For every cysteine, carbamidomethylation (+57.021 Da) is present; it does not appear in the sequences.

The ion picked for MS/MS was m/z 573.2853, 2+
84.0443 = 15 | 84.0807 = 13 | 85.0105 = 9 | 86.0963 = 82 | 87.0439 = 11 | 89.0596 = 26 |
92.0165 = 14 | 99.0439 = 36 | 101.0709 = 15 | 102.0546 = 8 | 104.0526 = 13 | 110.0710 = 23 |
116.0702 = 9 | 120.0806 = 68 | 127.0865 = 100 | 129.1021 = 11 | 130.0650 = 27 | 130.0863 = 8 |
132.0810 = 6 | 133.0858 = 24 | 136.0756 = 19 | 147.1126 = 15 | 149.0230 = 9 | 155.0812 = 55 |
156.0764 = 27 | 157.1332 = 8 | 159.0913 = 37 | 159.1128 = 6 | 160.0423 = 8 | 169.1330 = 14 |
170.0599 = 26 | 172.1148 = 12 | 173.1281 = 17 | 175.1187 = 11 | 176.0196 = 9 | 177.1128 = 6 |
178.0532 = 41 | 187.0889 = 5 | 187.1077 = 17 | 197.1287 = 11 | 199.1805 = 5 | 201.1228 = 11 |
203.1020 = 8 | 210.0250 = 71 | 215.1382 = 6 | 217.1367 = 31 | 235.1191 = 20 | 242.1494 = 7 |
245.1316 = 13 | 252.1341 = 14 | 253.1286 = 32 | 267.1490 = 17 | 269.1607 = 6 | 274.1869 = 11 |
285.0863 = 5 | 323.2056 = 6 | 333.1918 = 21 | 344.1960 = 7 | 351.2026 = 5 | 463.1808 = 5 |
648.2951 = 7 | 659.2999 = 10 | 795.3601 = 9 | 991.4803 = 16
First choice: GPPVFAEDWK (0.99)
Calculated mass: 1144.5553 Da | Error: +0.6 ppm | Backbone bonds with an ion: 6 of 9 | Protein: PAS domain-containing serine/threonine-protein kinase (Pask, Q8CEE6) | Neutral mass: 1144.556 Da | Order not fixed by the main ion series: G1-P2, A6-D8
Annotated peaks: {"84.0443": "imm. E-H2O", "84.0807": "imm. K-NH3", "102.0546": "imm. E", "120.0806": "imm. F", "127.0865": "a2", "129.1021": "y1-H2O", "130.0863": "y1-NH3", "147.1126": "y1", "155.0812": "b2", "159.0913": "imm. W", "252.1341": "b3", "323.2056": "a4", "333.1918": "y2", "344.1960": "internal PVF", "351.2026": "b4", "463.1808": "internal FAED", "648.2951": "y5", "659.2999": "internal PVFAED", "795.3601": "y6", "991.4803": "y8"}

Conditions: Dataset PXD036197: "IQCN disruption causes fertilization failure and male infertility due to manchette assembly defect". The specimen is from Mus musculus. Recorded for this sample: strain: C57BL/6J; material: testis; time: 8 weeks of age; extract: calmodulin immunoprecipitation eluate. Proteolytic enzyme: trypsin. The instrument used was Q Exactive HF. Fragment m/z values are singly charged equivalents where a charge could be assigned, and as recorded otherwise.